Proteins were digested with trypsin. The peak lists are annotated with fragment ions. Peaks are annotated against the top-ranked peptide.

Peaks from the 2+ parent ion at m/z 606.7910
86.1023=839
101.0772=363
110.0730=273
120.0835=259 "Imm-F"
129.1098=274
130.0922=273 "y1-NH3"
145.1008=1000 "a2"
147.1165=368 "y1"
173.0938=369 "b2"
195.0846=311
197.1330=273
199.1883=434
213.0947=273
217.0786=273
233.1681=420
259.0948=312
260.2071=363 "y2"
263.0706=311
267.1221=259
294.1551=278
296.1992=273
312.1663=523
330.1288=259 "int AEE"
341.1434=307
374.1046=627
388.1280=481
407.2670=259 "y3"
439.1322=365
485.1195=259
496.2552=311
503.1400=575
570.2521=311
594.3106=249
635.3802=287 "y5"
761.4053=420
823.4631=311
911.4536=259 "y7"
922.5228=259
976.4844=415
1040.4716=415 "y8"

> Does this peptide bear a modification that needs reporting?
Yes (oxidation on M5).

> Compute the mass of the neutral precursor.
1211.567 Da [(m/z − 1.00728) × 2].

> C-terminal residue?
K, that is, lysine.

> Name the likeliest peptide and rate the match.
TAEEM[Oxidation]DLFIK
Confidence: 0.99

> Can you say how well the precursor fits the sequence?
Calculated m/z: 606.7945; error: -5.7 ppm.